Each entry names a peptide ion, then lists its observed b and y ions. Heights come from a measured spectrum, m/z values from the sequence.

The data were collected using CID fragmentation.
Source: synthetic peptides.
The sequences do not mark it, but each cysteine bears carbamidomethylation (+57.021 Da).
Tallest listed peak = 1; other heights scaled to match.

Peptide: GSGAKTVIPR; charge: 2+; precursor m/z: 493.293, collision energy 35
x=175.119 y=0.12 y1
x=201.111 y=0.05 b5²⁺
x=202.082 y=0.02 b3
x=251.635 y=0.03 b6²⁺
x=272.172 y=0.16 y2
x=273.119 y=0.07 b4
x=293.190 y=0.08 y5²⁺
x=357.711 y=0.07 b8²⁺
x=385.256 y=0.13 y3
x=392.756 y=0.09 y7²⁺
x=401.214 y=0.09 b5
x=406.237 y=0.02 b9²⁺
x=421.266 y=0.15 y8²⁺
x=464.782 y=0.15 y9²⁺
x=484.324 y=1.00 y4
x=502.262 y=0.04 b6
x=585.372 y=0.56 y5
x=601.330 y=0.16 b7
x=713.467 y=0.15 y6
x=714.414 y=0.14 b8
x=784.504 y=0.04 y7
x=811.467 y=0.05 b9
x=841.525 y=0.02 y8

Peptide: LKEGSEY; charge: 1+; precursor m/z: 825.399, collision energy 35
x=242.186 y=0.04 b2
x=311.124 y=0.06 y2
x=371.229 y=0.22 b3
x=398.156 y=0.02 y3
x=428.250 y=0.07 b4
x=455.177 y=0.02 y4
x=515.282 y=0.21 b5
x=584.220 y=0.38 y5
x=644.325 y=1.00 b6
x=712.315 y=0.16 y6

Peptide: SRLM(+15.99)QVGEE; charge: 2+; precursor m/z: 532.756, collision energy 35
x=244.140 y=0.06 b2
x=277.103 y=0.08 y2
x=316.663 y=0.13 b5²⁺
x=334.124 y=0.33 y3
x=357.224 y=0.06 b3
x=366.197 y=0.02 b6²⁺
x=394.708 y=0.04 b7²⁺
x=433.193 y=0.31 y4
x=459.229 y=0.69 b8²⁺
x=504.260 y=0.22 b4
x=561.251 y=0.10 y5
x=632.318 y=0.30 b5
x=708.287 y=0.04 y6
x=731.387 y=1.00 b6
x=788.408 y=0.24 b7
x=821.371 y=0.07 y7
x=917.451 y=0.56 b8

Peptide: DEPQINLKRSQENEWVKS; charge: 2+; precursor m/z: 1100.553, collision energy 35
x=470.188 y=0.03 b4
x=519.293 y=0.06 y4
x=583.272 y=0.05 b5
x=648.335 y=0.01 y5
x=655.347 y=0.01 b11²⁺
x=697.315 y=0.01 b6
x=719.868 y=0.03 b12²⁺
x=752.399 y=0.01 y12²⁺
x=762.378 y=0.07 y6
x=776.889 y=0.01 b13²⁺
x=809.421 y=0.02 y13²⁺
x=810.399 y=0.05 b7
x=841.411 y=0.04 b14²⁺
x=865.963 y=0.02 y14²⁺
x=891.421 y=0.05 y7
x=929.992 y=0.04 y15²⁺
x=934.450 y=0.12 b15²⁺
x=938.494 y=0.02 b8
x=978.518 y=0.91 y16²⁺
x=983.984 y=0.44 b16²⁺
x=1019.479 y=0.02 y8
x=1043.040 y=1.00 y17²⁺
x=1048.032 y=0.88 b17²⁺
x=1106.511 y=0.02 y9
x=1181.627 y=0.02 b10
x=1262.612 y=0.11 y10
x=1309.686 y=0.05 b11
x=1390.707 y=0.05 y11
x=1438.729 y=0.14 b12
x=1503.791 y=0.04 y12
x=1552.771 y=0.04 b13
x=1617.834 y=0.06 y13
x=1681.814 y=0.11 b14
x=1730.918 y=0.01 y14
x=1867.893 y=0.02 b15
x=1966.962 y=0.03 b16

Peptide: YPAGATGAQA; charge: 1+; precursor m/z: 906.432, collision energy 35
x=332.160 y=0.03 b3
x=447.220 y=0.09 y5
x=460.219 y=0.13 b5
x=518.257 y=0.02 y6
x=561.267 y=0.17 b6
x=575.278 y=0.12 y7
x=618.288 y=0.12 b7
x=646.315 y=0.09 y8
x=689.325 y=0.40 b8
x=743.368 y=0.16 y9
x=817.384 y=1.00 b9

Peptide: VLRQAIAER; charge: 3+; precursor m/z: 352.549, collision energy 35
x=185.134 y=0.14 b3²⁺
x=188.103 y=0.05 y3²⁺
x=213.160 y=0.10 b2
x=244.645 y=0.10 y4²⁺
x=249.163 y=0.10 b4²⁺
x=284.682 y=0.19 b5²⁺
x=304.162 y=0.10 y2
x=341.224 y=0.62 b6²⁺
x=344.193 y=0.19 y6²⁺
x=375.199 y=1.00 y3
x=376.742 y=0.19 b7²⁺
x=422.243 y=0.62 y7²⁺
x=478.785 y=0.43 y8²⁺
x=488.283 y=0.19 y4
x=568.357 y=0.19 b5

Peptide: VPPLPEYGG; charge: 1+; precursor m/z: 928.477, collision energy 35
x=407.265 y=0.02 b4
x=504.318 y=0.02 b5
x=522.219 y=0.47 y5
x=633.361 y=0.03 b6
x=732.356 y=1.00 y7
x=796.424 y=0.13 b7
x=853.445 y=0.08 b8